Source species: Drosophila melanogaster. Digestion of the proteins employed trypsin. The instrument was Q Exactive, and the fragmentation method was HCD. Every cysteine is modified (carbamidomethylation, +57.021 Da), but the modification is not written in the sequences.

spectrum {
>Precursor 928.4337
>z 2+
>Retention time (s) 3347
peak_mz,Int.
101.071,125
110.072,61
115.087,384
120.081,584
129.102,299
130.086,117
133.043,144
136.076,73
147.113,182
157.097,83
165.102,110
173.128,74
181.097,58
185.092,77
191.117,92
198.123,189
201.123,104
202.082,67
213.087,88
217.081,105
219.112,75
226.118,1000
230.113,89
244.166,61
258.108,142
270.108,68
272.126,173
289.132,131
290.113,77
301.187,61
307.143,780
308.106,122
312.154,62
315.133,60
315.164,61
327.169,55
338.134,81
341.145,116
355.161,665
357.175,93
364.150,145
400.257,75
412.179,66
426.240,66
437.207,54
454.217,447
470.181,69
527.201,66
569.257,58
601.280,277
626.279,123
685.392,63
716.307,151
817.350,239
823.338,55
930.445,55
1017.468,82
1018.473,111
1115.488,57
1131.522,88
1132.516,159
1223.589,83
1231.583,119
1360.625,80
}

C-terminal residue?
K = lysine.

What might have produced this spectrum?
{"VGDPQEVNSITDFFCK": "99%"}

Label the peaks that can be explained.
147.113 = y1+, 307.143 = y2+, 454.217 = y3+, 601.280 = y4+, 716.307 = y5+, 817.350 = y6+, 930.445 = y7+, 1017.468 = y8+, 1131.522 = y9+, 157.097 = b2+, 272.126 = b3+, 626.279 = b6+, 130.086 = y1-NH3+, 289.132 = y2-H2O+, 290.113 = y2-NH3+, 129.102 = a2+, 270.108 = internal-GDP, 315.164 = internal-NSI, 341.145 = internal-DPQ, 355.161 = internal-PQE, 357.175 = internal-QEV, 364.150 = internal-TDF, 101.071 = Q immonium, 120.081 = F immonium, 133.043 = C(cam) immonium

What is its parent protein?
Fatty acid synthase (FASN1, B7Z001), residues 439 to 454; it is shared, with other genes numbering 1.

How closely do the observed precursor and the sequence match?
Calc. m/z 928.4302, error +3.8 ppm.

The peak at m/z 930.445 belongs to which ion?
Ion: y7+. m/z: 930.445. Corresponds to the last 7 residues (ITDFFCK), charge 1+.